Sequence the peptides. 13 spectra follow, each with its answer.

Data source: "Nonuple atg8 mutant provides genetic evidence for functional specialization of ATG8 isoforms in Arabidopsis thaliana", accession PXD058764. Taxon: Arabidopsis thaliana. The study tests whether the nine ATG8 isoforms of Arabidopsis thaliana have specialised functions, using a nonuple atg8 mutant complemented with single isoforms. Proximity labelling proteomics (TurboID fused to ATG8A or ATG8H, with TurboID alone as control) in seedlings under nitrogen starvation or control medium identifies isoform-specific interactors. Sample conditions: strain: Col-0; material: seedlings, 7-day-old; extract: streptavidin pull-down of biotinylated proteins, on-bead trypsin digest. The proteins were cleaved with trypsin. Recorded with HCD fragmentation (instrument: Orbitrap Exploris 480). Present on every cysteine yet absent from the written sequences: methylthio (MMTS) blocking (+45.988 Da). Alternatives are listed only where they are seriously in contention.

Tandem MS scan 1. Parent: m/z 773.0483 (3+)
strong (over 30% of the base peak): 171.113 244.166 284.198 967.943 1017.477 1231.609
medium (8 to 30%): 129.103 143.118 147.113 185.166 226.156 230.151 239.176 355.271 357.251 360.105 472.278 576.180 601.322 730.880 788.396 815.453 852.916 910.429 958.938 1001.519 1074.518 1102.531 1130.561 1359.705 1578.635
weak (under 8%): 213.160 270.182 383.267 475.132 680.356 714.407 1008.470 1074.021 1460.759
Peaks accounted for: 129.103 y1-H2O, 143.118 a2, 147.113 y1, 171.113 b2, 185.166 LV-CO internal, 213.160 LV internal, 226.156 y2-H2O, 230.151 TK internal, 244.166 y2, 270.182 GLV internal, 284.198 b3, 355.271 a4, 357.251 y3, 360.105 DDE internal, 383.267 b4, 472.278 y4, 475.132 DDED internal, 601.322 y5, 680.356 y12++, 714.407 y6, 730.880 y13++, 788.396 y14++, 815.453 y7, 852.916 y15++, 910.429 y16++, 958.938 y17-H2O++, 967.943 y17++, 1001.519 y9, 1008.470 y18-H2O++, 1017.477 y18++, 1074.021 y19++, 1074.518 y19++ iso1, 1102.531 y20++, 1130.561 y10, 1231.609 y11, 1359.705 y12, 1460.759 y13
Ranking:
- LGLVDDEDTKTEGETIEDLPK: 99%
Precursor error: +0.4 ppm

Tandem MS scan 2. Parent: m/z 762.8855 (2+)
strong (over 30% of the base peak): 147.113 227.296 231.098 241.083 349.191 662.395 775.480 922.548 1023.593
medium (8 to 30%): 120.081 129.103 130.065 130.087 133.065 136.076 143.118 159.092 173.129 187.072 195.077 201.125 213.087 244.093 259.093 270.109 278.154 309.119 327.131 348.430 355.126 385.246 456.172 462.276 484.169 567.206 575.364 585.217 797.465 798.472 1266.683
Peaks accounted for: 120.081 Imm-F, 129.103 y1-H2O, 130.087 y1-NH3, 147.113 y1, 173.129 IS-CO internal, 187.072 EG internal, 201.125 IS internal, 231.098 a2, 241.083 b2-H2O, 244.093 EGG internal, 259.093 b2, 278.154 y2, 349.191 y3, 355.126 b4-H2O, 385.246 SLLA internal, 462.276 y4, 484.169 b5-H2O, 575.364 y5, 585.217 b6-H2O, 662.395 y6, 775.480 y7, 922.548 y8, 1023.593 y9, 1266.683 y12
Ranking:
- EEGGETFISLLAMK: 99%
Precursor error: +1.5 ppm

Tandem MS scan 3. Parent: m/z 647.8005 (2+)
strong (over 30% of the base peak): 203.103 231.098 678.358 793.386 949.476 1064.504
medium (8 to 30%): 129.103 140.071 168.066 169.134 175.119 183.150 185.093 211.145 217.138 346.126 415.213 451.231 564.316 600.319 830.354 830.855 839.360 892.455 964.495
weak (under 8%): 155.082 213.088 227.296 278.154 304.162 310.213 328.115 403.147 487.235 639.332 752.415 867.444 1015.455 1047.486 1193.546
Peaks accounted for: 175.119 y1, 203.103 a2, 213.088 b2-H2O, 231.098 b2, 304.162 y2, 328.115 b3-H2O, 346.126 b3, 403.147 b4, 451.231 y3, 564.316 y4, 678.358 y5, 793.386 y6, 892.455 y7, 949.476 y8, 1047.486 y9-NH3, 1064.504 y9, 1193.546 y10
Ranking:
- TEDGVDNLFER: 99%
Precursor error: +2.1 ppm

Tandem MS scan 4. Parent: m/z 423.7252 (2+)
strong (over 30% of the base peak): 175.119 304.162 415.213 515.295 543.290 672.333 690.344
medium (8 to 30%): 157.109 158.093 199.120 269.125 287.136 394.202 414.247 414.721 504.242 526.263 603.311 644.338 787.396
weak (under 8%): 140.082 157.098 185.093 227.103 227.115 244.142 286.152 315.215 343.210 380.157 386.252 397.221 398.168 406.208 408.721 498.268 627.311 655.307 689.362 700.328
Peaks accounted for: 157.109 y1-H2O, 158.093 y1-NH3, 175.119 y1, 227.115 b2-NH3, 244.142 b2, 286.152 y2-H2O, 287.136 y2-NH3, 304.162 y2, 315.215 a3, 343.210 b3, 386.252 a4, 397.221 b4-NH3, 414.247 b4, 414.721 parent-H2O++, 415.213 parent-NH3++, 504.242 y4, 515.295 a5, 526.263 b5-NH3, 543.290 b5, 603.311 y5, 644.338 a6, 655.307 b6-NH3, 672.333 b6, 690.344 y6
Ranking:
- RSVAEER: 99%
Precursor error: +0.4 ppm

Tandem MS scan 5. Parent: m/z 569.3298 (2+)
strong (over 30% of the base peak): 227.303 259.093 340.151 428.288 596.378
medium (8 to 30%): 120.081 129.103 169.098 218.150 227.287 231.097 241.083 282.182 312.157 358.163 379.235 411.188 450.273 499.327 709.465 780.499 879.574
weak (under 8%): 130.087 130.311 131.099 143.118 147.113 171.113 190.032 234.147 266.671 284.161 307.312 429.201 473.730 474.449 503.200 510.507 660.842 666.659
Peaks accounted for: 129.103 y1-H2O, 130.087 y1-NH3, 143.118 VA-CO internal, 147.113 y1, 169.098 PA internal, 171.113 VA internal, 218.150 y2, 231.097 a2, 241.083 b2-H2O, 259.093 b2, 282.182 ALP internal, 340.151 b3-H2O, 358.163 b3, 379.235 LPAP internal, 411.188 b4-H2O, 428.288 y4, 429.201 b4, 450.273 PAPIA internal, 499.327 y5, 596.378 y6, 709.465 y7, 780.499 y8, 879.574 y9
Ranking:
- EEVALPAPIAK: 99%
Precursor error: +0.8 ppm

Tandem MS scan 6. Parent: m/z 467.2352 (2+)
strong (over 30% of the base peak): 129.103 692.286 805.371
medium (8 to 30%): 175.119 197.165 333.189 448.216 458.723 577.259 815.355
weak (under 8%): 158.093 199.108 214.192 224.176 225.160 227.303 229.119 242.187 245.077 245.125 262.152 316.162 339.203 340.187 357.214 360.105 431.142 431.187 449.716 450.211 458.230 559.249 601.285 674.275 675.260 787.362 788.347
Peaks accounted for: 158.093 y1-NH3, 175.119 y1, 214.192 a2, 224.176 b2-H2O, 225.160 b2-NH3, 229.119 LD internal, 242.187 b2, 245.077 DE internal, 245.125 y2-NH3, 262.152 y2, 316.162 y3-NH3, 333.189 y3, 339.203 b3-H2O, 340.187 b3-NH3, 357.214 b3, 360.105 DED internal, 431.142 DEDA internal, 431.187 y4-NH3, 448.216 y4, 458.230 parent-H2O++, 458.723 parent-NH3++, 559.249 y5-H2O, 577.259 y5, 601.285 b5, 674.275 y6-H2O, 675.260 y6-NH3, 692.286 y6, 787.362 y7-H2O, 788.347 y7-NH3, 805.371 y7
Ranking:
- KLDEDASR: 99%
Precursor error: -0.5 ppm

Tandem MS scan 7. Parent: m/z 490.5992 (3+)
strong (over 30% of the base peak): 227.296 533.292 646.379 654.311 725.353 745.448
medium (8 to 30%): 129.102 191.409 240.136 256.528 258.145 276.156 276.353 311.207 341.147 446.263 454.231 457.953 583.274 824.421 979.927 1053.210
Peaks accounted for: 129.102 y1-H2O, 258.145 y2-H2O, 276.156 y2, 341.147 b4, 446.263 y4, 454.231 b5, 533.292 y5, 583.274 b6, 646.379 y6, 654.311 b7, 725.353 b8, 745.448 y7, 824.421 b9
Ranking:
- DPGAIEAAVLSGLEK: 98%
Precursor error: -1.1 ppm

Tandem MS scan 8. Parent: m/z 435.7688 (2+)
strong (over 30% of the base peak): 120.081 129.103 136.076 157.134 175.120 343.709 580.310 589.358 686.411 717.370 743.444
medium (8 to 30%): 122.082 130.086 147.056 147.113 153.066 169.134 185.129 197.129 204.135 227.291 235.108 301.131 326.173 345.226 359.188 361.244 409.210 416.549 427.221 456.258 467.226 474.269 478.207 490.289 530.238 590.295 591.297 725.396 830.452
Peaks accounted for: 129.103 y1-H2O, 130.086 y1-NH3, 147.113 y1, 157.134 a2, 185.129 b2, 326.173 PVE internal, 343.709 y6++, 361.244 y3, 427.221 PVET internal, 490.289 y4, 589.358 y5, 686.411 y6
Ranking:
- ALPVETLK: 99%
Precursor error: +1.0 ppm

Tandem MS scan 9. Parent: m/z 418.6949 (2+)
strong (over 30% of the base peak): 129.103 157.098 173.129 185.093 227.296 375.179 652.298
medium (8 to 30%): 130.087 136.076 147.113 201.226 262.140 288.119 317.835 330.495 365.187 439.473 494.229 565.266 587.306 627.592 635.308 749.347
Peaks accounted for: 129.103 y1-H2O, 130.087 y1-NH3, 147.113 y1, 157.098 a2, 185.093 b2, 288.119 SAE internal, 365.187 y3, 375.179 y7++, 494.229 y4, 565.266 y5, 652.298 y6, 749.347 y7
Ranking:
- SPSAESMK: 99%
Precursor error: +0.8 ppm

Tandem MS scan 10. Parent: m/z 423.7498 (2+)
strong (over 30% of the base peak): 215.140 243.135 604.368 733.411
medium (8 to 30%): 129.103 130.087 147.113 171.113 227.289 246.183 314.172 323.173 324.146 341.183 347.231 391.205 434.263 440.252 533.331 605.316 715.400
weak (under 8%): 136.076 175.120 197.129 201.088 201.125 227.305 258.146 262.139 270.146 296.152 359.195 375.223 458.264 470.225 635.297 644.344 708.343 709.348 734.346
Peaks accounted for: 129.103 y1-H2O, 130.087 y1-NH3, 147.113 y1, 171.113 AV internal, 201.088 EA internal, 201.125 TV internal, 215.140 a2, 243.135 b2, 246.183 y2, 258.146 AVS internal, 314.172 b3, 347.231 y3, 359.195 AVST internal, 434.263 y4, 533.331 y5, 604.368 y6, 715.400 y7-H2O, 733.411 y7
Ranking:
- LEAVSTVK: 99%
Precursor error: -0.9 ppm

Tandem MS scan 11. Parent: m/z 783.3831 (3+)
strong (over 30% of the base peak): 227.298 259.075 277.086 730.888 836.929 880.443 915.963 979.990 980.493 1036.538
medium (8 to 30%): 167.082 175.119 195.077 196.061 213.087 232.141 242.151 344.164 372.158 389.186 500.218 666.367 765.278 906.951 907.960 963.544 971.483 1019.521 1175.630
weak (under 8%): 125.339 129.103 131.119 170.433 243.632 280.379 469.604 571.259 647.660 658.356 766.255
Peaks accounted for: 175.119 y1, 213.087 b2-CH4SO, 242.151 LQ internal, 259.075 b2-H2O, 277.086 b2, 372.158 b3-H2O, 389.186 M[Oxidation]LQ internal, 500.218 b4-H2O, 571.259 b5-H2O, 666.367 y10++, 730.888 y11++, 836.929 y13++, 880.443 y14++, 906.951 y15-H2O++, 915.963 y15++, 963.544 y7, 971.483 y16-NH3++, 979.990 y16++, 980.493 y16++ iso1, 1036.538 y17++, 1175.630 y9
Ranking:
- EM[Oxidation]LQASPDERPDITQIWFR: 99%
Precursor error: +0.3 ppm

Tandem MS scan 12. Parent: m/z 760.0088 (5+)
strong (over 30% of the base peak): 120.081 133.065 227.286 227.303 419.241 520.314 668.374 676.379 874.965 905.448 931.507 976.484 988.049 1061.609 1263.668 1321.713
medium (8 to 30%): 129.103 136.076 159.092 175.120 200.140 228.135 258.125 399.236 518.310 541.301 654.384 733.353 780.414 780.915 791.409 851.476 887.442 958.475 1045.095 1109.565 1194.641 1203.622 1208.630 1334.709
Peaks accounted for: 120.081 Imm-F, 175.120 y1, 200.140 QV-CO internal, 228.135 QV internal, 399.236 b3, 419.241 y3, 518.310 y4, 668.374 b6, 676.379 y6, 791.409 y7, 874.965 b16++, 887.442 y8-H2O, 905.448 y8, 931.507 b17++, 958.475 y9-H2O, 976.484 y9, 988.049 b18++, 1109.565 b10, 1203.622 y11, 1208.630 b11, 1321.713 b12
Ranking:
- RIEPTAPESQVLKPSDIILSFDGVNIANDGTVPFR: 90%
Precursor error: +6.1 ppm

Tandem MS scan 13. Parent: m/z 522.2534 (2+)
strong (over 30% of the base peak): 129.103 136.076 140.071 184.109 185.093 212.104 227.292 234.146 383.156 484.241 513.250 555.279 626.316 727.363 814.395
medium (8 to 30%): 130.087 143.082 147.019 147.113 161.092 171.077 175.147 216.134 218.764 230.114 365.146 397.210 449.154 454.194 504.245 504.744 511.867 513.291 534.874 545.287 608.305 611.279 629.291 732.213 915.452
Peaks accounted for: 129.103 y1-H2O, 130.087 y1-NH3, 136.076 Imm-Y, 143.082 AA internal, 147.113 y1, 212.104 b2-H2O, 216.134 y2-H2O, 230.114 b2, 234.146 y2, 397.210 y3, 484.241 y4, 513.250 parent-H2O++, 555.279 y5, 608.305 y6-H2O, 626.316 y6, 629.291 b7-H2O, 727.363 y7, 814.395 y8, 915.452 y9
Ranking:
- QTSTAASYSK: 99%
Precursor error: -0.8 ppm